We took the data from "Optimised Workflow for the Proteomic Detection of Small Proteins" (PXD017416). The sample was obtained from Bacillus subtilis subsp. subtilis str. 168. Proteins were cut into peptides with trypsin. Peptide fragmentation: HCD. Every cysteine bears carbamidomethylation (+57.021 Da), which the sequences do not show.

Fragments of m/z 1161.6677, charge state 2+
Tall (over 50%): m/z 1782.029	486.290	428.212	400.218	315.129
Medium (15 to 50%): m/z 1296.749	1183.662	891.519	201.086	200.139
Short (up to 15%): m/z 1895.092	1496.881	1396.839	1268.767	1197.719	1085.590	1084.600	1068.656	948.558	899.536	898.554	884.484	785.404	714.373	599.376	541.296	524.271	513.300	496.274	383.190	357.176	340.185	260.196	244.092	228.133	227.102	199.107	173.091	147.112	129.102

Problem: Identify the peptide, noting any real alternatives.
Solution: {"AENIIPTSTGAAKAVSLVLPELK": "99%"}

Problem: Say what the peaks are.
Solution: {"147.11": "y1", "260.20": "y2", "486.29": "y4", "599.38": "y5", "898.55": "y8", "1068.66": "y10", "1782.03": "y18", "891.52": "y18^2", "201.09": "b2", "315.13": "b3", "428.21": "b4", "541.30": "b5", "129.10": "y1-H2O", "524.27": "b5-NH3", "173.09": "a2", "400.22": "a4", "513.30": "a5", "199.11": "int(PT)", "200.14": "int(AK)", "227.10": "int(PE)", "228.13": "int(NI)", "244.09": "int(EN)", "340.19": "int(LPE)", "357.18": "int(ENI)"}

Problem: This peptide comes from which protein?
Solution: Glyceraldehyde-3-phosphate dehydrogenase 1 (gapA, P09124), residues 202 to 224.

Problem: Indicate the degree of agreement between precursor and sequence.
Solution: Using the theoretical m/z of 1161.6676, one obtains an error of +0.1 ppm.

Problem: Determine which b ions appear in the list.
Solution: b2, b3, b4 and b5.

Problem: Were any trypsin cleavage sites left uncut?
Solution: n = 1; after K13.